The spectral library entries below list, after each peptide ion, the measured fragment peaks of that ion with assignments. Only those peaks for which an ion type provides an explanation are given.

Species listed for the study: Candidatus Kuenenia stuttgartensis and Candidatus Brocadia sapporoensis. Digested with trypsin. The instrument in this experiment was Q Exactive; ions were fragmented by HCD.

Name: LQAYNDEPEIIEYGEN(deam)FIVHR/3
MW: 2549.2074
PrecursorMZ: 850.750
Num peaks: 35
175.1198 32 y1
185.1658 6 int IV-CO
199.1087 10 int EP-CO
207.1135 12 int AY-CO
213.1606 7 int IV
215.1399 7 int EI-CO
225.1243 23 b2-NH3
227.1035 40 int EP
230.0782 10 int ND
235.1079 11 int AY
242.1509 73 b2
243.1339 7 int EI
278.1151 6 int YN
312.1783 25 y2
313.1881 33 b3
340.1882 33 int PEI
359.1212 12 int NDE
393.1416 8 int YND
411.2486 26 y3
453.2732 7 int PEII
464.1787 6 int AYND
524.3329 18 y4
582.3150 10 int PEIIE
671.4018 100 y5
786.4293 41 y6
834.3686 10 b7
915.4778 11 y7
972.4934 52 y8
1060.4636 13 b9
1135.5581 43 y9
1246.5955 10 y10-H2O
1264.6022 39 y10
1377.6871 29 y11
1490.7666 7 y12
1716.8708 17 y14
Assignment confidence: confident, 99%

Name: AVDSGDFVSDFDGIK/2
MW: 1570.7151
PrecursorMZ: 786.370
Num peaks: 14
120.0816 93 imm(F)
129.1031 81 y1-H2O
130.0872 21 y1-NH3
143.1186 100 a2
147.1134 31 y1
171.1138 50 b2
260.0883 11 int DSG
286.1407 16 b3
317.2194 22 y3
375.1175 14 int DSGD
579.3189 18 y5
781.3774 32 y7
880.4419 19 y8
1027.5220 13 y9
Assignment confidence: confident, 99%

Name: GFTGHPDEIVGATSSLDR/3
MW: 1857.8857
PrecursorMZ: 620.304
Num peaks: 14
175.1198 100 y1
177.1032 24 a2
273.1204 18 y2-NH3
472.2309 19 a5
490.2652 33 y4
500.2273 39 b5
577.2988 50 y5
678.3458 48 y6
749.3840 20 y7
788.3927 27 y8-H2O
806.4040 100 y8
841.3495 51 b8
926.4412 18 a9
954.4362 53 b9
Assignment confidence: confident, 99%